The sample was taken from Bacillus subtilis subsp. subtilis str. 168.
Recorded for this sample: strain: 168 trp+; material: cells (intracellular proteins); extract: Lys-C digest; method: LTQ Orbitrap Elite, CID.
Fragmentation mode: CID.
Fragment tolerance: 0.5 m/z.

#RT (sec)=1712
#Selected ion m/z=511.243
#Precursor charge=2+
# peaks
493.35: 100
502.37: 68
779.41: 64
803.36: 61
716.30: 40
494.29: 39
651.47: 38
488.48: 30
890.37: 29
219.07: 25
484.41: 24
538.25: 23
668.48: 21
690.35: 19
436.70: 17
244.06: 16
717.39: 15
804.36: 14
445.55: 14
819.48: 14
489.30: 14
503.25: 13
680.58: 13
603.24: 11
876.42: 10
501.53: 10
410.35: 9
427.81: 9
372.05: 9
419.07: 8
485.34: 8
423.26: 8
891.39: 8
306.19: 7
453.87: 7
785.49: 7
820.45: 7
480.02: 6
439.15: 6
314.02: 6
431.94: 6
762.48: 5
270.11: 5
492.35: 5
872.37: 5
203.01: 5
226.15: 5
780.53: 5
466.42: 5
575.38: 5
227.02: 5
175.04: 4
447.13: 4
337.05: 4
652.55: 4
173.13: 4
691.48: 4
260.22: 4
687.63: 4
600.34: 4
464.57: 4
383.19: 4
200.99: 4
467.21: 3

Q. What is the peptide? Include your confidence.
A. DSEDRLSSL
How sure: 0.99
Other contenders: none in contention

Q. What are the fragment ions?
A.
- 219.07: y2
- 306.19: y3
- 575.38: y5
- 690.35: y6
- 819.48: y7
- 410.35: y7^2
- 453.87: y8^2
- 203.01: b2
- 447.13: b4
- 603.24: b5
- 716.30: b6
- 803.36: b7
- 890.37: b8
- 314.02: b3-H2O
- 872.37: b8-H2O
- 175.04: a2
- 502.37: p-H2O^2
- 691.48: y6+i
- 717.39: b6+i
- 804.36: b7+i
- 820.45: y7+i
- 891.39: b8+i

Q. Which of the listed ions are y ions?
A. y2, y3, y5, y6, y7 and y8.

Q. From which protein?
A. Uncharacterized protein YabR (yabR, P37560), residues 104 to 112.

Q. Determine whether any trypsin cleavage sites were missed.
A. 1 skipped, after R5.